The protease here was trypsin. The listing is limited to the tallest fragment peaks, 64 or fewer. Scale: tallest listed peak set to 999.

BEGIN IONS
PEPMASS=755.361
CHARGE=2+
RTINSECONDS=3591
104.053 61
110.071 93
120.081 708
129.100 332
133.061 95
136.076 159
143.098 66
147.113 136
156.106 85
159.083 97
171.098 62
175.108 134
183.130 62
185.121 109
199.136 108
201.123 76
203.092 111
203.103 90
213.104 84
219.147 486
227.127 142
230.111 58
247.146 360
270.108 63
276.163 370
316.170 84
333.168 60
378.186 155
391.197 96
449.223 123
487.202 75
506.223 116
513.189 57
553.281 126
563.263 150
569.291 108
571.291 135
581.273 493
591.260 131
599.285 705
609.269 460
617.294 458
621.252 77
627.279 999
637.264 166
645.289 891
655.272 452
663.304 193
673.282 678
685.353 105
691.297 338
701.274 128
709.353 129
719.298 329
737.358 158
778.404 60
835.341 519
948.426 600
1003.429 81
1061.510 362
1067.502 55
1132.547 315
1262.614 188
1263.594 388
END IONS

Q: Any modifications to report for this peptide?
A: Modifications to report: none.

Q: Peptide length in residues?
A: 13 residues long.

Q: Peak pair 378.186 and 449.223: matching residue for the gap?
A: The gap is 71.037, which matches alanine (A), residue mass 71.037.

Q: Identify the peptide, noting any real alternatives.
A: FVMALLDVDDDTR 90%

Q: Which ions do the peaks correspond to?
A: imm F = 120.081, y(8) = 948.426, y(7) = 835.341, a(2) = 219.147, y(11) = 1263.594, y(2) = 276.163, y(9) = 1061.510, b(2) = 247.146, y(10) = 1132.547, b(3) = 378.186, b(4) = 449.223, y(4) = 506.223, y(3) = 391.197, MAL internal = 316.170, y(5) = 621.252, imm M = 104.053